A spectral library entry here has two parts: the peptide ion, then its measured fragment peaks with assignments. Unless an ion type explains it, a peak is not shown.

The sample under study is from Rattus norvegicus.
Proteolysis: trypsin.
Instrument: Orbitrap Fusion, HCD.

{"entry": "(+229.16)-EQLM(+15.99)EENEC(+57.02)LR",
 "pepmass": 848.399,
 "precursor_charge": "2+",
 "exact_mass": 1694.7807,
 "ions": [[158.092, 182, "y1-17"], [175.119, 648, "y1"], [230.170, 999, "intact tag"], [271.176, 121, "y2-17"], [288.203, 96, "y2"], [331.218, 547, "a1"], [359.213, 840, "b1"], [404.122, 60, "internal NEC(+57.02)"], [431.207, 86, "y3-17"], [448.234, 248, "y3"], [459.277, 259, "a2"], [487.272, 698, "b2"], [572.361, 269, "a3"], [600.355, 385, "b3"], [674.292, 157, "y5-17"], [683.395, 191, "b4-64"], [691.319, 223, "y5"], [812.436, 209, "b5-64"], [816.398, 734, "prec-64(2+)"], [820.361, 289, "y6"], [931.394, 157, "y7-18"], [941.482, 75, "b6-64"], [949.402, 76, "y7"], [1032.440, 205, "y8-64"], [1055.520, 141, "b7-64"], [1145.527, 199, "y9-64"], [1184.560, 108, "b8-64"], [1273.584, 127, "y10-64"]]}
Confidence in the match: high